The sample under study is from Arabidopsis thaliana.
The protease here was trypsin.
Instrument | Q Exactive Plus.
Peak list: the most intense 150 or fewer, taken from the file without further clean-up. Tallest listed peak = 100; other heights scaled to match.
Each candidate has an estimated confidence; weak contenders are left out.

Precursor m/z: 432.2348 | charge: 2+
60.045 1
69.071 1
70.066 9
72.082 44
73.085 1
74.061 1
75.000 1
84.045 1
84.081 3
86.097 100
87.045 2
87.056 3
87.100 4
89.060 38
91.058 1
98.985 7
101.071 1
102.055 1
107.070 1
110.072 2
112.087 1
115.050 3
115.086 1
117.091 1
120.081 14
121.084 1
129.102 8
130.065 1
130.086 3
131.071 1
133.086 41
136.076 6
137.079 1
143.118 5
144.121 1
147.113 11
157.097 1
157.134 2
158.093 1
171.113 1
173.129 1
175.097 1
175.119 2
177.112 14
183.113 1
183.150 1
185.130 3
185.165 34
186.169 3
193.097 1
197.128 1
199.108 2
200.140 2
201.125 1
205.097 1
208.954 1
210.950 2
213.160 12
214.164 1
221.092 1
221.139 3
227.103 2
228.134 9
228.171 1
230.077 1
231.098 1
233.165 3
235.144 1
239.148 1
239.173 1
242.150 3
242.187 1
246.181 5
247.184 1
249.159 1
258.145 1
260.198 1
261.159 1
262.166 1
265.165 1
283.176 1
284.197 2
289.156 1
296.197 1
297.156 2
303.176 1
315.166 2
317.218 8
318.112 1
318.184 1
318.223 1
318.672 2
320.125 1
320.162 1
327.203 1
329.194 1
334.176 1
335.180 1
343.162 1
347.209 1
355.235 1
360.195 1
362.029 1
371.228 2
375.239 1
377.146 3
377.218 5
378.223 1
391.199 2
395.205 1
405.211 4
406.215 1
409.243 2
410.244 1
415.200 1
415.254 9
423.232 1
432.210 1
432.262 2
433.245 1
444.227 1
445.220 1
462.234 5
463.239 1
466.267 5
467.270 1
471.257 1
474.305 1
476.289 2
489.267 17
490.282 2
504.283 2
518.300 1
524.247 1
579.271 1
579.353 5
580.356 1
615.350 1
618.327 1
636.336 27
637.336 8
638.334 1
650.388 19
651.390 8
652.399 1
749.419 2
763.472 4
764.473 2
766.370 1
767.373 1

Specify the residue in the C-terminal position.
It is lysine (K).

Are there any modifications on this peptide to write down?
No modification to report.

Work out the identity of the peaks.
147.113	y1 +K
260.198	y2 +I
317.218	y3 +G
489.267	y5 +GD
636.336	y6 +F
318.672	y6²⁺
749.419	y7 +L
115.050	b2 +GG
228.134	b3 +L
129.102	y1-H2O
130.086	y1-NH3
242.187	y2-H2O
471.257	y5-H2O
618.327	y6-H2O
87.056	a2
200.140	a3
423.232	precursor-H2O²⁺
230.077	internal-GDG
318.184	internal-GLF
320.125	internal-FGD
343.162	internal-GDGI
377.146	internal-FGDG
84.081	Imm-K-NH3
86.097	Imm-L/I
120.081	Imm-F
87.100	Imm-L/I+i
121.084	Imm-F+i
318.223	y3+i
637.336	y6+i
638.334	y6+2i

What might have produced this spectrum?
GGLFGDGIK [0.98]